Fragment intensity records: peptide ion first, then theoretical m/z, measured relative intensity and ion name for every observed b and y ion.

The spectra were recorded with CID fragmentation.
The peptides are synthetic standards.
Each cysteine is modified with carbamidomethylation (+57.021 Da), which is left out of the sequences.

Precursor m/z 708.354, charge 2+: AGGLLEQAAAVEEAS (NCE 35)
299.171	1	b4
306.130	2	y3
412.255	4	b5
435.172	33	y4
534.241	13	y5
541.298	10	b6
605.278	16	y6
669.357	7	b7
676.315	10	y7
740.394	9	b8
747.352	4	y8
811.431	23	b9
875.411	7	y9
882.468	22	b10
981.536	100	b11
1004.453	5	y10
1110.579	12	b12
1117.537	2	y11
1230.621	1	y12
1239.622	6	b13
1287.643	1	y13
1310.659	1	b14

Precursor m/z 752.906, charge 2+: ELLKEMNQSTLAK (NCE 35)
218.150	1	y2
243.134	2	b2
324.190	1	y6²⁺
331.234	2	y3
356.218	1	b3
372.702	1	b6²⁺
381.211	1	y7²⁺
432.282	2	y4
484.313	2	b4
493.752	1	b8²⁺
511.253	1	y9²⁺
519.314	4	y5
537.268	1	b9²⁺
575.300	16	y10²⁺
587.792	1	b10²⁺
613.356	4	b5
631.842	18	y11²⁺
644.334	1	b11²⁺
647.372	3	y6
679.853	1	b12²⁺
688.384	7	y12²⁺
744.396	100	b6
761.415	6	y7
858.439	1	b7
892.456	17	y8
986.498	2	b8
1021.498	31	y9
1073.530	1	b9
1149.593	8	y10
1174.577	2	b10
1262.677	2	y11
1287.661	2	b11
1358.698	3	b12
1375.761	1	y12

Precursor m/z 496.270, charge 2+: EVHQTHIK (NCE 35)
147.113	3	y1
229.118	3	b2
260.197	8	y2
298.145	1	b5²⁺
366.177	11	b3
382.214	100	y6²⁺
397.256	6	y3
423.217	10	b7²⁺
431.748	30	y7²⁺
595.283	3	b5
626.362	21	y5
732.342	5	b6
763.421	11	y6
845.426	11	b7
862.489	2	y7

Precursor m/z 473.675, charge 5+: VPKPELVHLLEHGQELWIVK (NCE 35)
147.113	1	y1
163.115	1	b3²⁺
180.136	1	y3²⁺
197.128	1	b2
246.181	1	y2
273.176	1	y4²⁺
276.163	1	b5²⁺
300.848	1	b8³⁺
325.223	1	b3
329.718	1	y5²⁺
332.705	1	b6²⁺
338.543	1	b9³⁺
359.265	2	y3
376.238	1	b10³⁺
382.239	1	b7²⁺
394.239	1	y6²⁺
419.252	1	b11³⁺
422.276	1	b4
450.769	2	b8²⁺
451.250	2	y11³⁺
458.269	1	y7²⁺
464.938	1	b12³⁺
483.945	1	b13³⁺
486.779	1	y8²⁺
488.945	1	y12³⁺
507.311	1	b9²⁺
534.631	1	y13³⁺
545.345	3	y4
555.309	1	y9²⁺
567.654	100	y14³⁺
569.646	10	b15³⁺
605.349	1	y15³⁺
607.340	3	b16³⁺
619.830	1	y10²⁺
628.374	1	b11²⁺
658.429	1	y5
664.403	1	b6
669.367	1	b17³⁺
676.372	1	y11²⁺
696.904	1	b12²⁺
707.061	1	b18³⁺
723.412	1	y18³⁺
725.414	1	b13²⁺
732.914	1	y12²⁺
740.084	1	b19³⁺
763.471	1	b7
787.471	1	y6
789.444	1	b14²⁺
801.444	1	y13²⁺
853.965	1	b15²⁺
900.530	1	b8
907.520	1	y15²⁺
910.507	1	b16²⁺
915.530	1	y7
972.551	1	y8
1003.547	1	b17²⁺
1109.610	1	y9
1109.623	1	b19²⁺

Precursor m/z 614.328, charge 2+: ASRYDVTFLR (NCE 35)
175.119	6	y1
288.203	4	y2
297.138	1	b5²⁺
315.178	9	b3
318.197	1	y5²⁺
346.672	1	b6²⁺
397.196	2	b7²⁺
435.271	8	y3
457.243	6	y7²⁺
470.730	3	b8²⁺
478.241	4	b4
527.272	4	b9²⁺
535.293	7	y8²⁺
536.319	18	y4
578.809	4	y9²⁺
593.268	95	b5
635.388	100	y5
692.336	10	b6
750.414	25	y6
793.384	12	b7
913.478	42	y7
940.452	27	b8
1053.536	36	b9
1069.579	1	y8

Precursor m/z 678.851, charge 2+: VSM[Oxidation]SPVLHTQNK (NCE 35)
261.156	6	y2
334.143	3	b3
389.214	7	y3
420.240	2	y7²⁺
421.175	9	b4
434.223	1	b8²⁺
468.767	10	y8²⁺
490.262	32	y4
512.283	6	y9²⁺
518.228	6	b5
585.800	46	y10²⁺
605.798	6	b11²⁺
617.296	13	b6
627.321	54	y5
629.316	100	y11²⁺
730.380	8	b7
740.405	34	y6
839.473	9	y7
867.439	26	b8
936.526	61	y8
968.487	9	b9
1023.558	31	y9
1096.546	16	b10
1210.589	8	b11
1257.626	1	y11

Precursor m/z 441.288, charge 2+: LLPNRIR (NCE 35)
175.119	11	y1
227.175	7	b2
279.677	1	y4²⁺
288.203	4	y2
297.690	1	b5²⁺
324.228	1	b3
328.204	100	y5²⁺
384.746	11	y6²⁺
444.304	1	y3
558.347	2	y4
594.372	6	b5
655.400	36	y5
707.456	11	b6
768.484	1	y6

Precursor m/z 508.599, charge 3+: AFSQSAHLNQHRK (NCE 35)
147.113	1	y1
219.113	7	b2
303.214	1	y2
306.145	2	b3
365.169	1	b7²⁺
434.203	1	b4
440.273	1	y3
466.762	3	y7²⁺
478.733	2	b9²⁺
521.235	1	b5
542.762	1	b10²⁺
545.797	10	y9²⁺
568.331	1	y4
592.273	1	b6
609.826	8	y10²⁺
653.342	100	y11²⁺
682.374	1	y5
726.876	4	y12²⁺
842.416	1	b8
956.458	1	b9

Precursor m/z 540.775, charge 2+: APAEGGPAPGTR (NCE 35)
169.097	9	b2
175.119	1	y1
240.134	8	b3
276.167	1	y2
299.669	2	y6²⁺
328.180	1	y7²⁺
333.188	2	y3
356.690	1	y8²⁺
369.177	23	b4
421.212	1	y9²⁺
426.198	9	b5
430.241	53	y4
456.730	6	y10²⁺
483.220	19	b6
501.278	3	y5
505.257	99	y11²⁺
580.273	2	b7
598.331	56	y6
651.310	21	b8
655.352	35	y7
712.374	100	y8
748.362	1	b9
805.384	1	b10
841.416	34	y9
906.432	2	b11
912.453	36	y10
1009.506	1	y11

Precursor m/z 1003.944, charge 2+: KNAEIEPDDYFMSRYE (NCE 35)
311.124	1	y2
314.182	1	b3
443.225	3	b4
449.219	1	b8²⁺
467.225	2	y3
506.733	1	b9²⁺
554.257	7	y4
556.309	6	b5
588.264	1	b10²⁺
613.245	1	y9²⁺
661.772	1	y10²⁺
661.799	1	b11²⁺
685.297	25	y5
685.352	25	b6
726.293	1	y11²⁺
727.319	1	b12²⁺
782.404	1	b7
832.366	6	y6
847.356	1	y13²⁺
848.885	5	b14²⁺
882.875	1	y14²⁺
897.431	13	b8
930.417	8	b15²⁺
939.896	5	y15²⁺
995.429	37	y7
1012.458	9	b9
1110.456	23	y8
1175.521	4	b10
1225.483	4	y9
1322.536	100	y10
1322.590	100	b11
1451.578	30	y11
1453.630	5	b12
1540.662	1	b13
1564.662	16	y12
1693.705	4	y13
1696.764	1	b14
1764.742	7	y14
1878.785	4	y15

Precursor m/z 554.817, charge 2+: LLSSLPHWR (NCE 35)
175.119	4	y1
227.175	13	b2
298.159	5	y4²⁺
314.207	4	b3
354.701	2	y5²⁺
361.198	8	y2
398.217	3	y6²⁺
401.239	10	b4
441.733	55	y7²⁺
498.257	18	y3
498.275	18	y8²⁺
514.324	19	b5
595.310	100	y4
611.376	2	b6
708.394	10	y5
748.435	8	b7
795.426	9	y6
882.458	52	y7
934.515	6	b8
995.542	1	y8

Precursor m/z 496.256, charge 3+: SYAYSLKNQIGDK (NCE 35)
147.113	1	y1
160.084	1	y3²⁺
251.103	7	b2
262.140	1	y2
280.656	1	y5²⁺
319.161	1	y3
322.140	2	b3
337.677	1	y6²⁺
401.725	1	y7²⁺
407.211	1	b7²⁺
432.245	1	y4
458.267	1	y8²⁺
464.232	1	b8²⁺
485.203	1	b4
501.783	1	y9²⁺
528.261	1	b9²⁺
560.304	1	y5
572.235	1	b5
583.314	9	y10²⁺
613.314	1	b11²⁺
618.833	100	y11²⁺
670.828	1	b12²⁺
674.347	1	y6
685.319	1	b6
700.364	3	y12²⁺
802.442	1	y7
813.414	1	b7
915.526	1	y8
927.457	1	b8
1002.558	1	y9
1055.516	1	b9

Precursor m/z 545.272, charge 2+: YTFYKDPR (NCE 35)
175.119	6	y1
258.150	1	y4²⁺
265.118	1	b2
272.172	82	y2
387.199	1	y3
412.187	1	b3
413.216	5	y6²⁺
458.216	1	b7²⁺
463.740	2	y7²⁺
515.294	3	y4
575.250	1	b4
678.357	4	y5
703.345	3	b5
818.372	100	b6
825.425	3	y6
915.425	1	b7
926.473	1	y7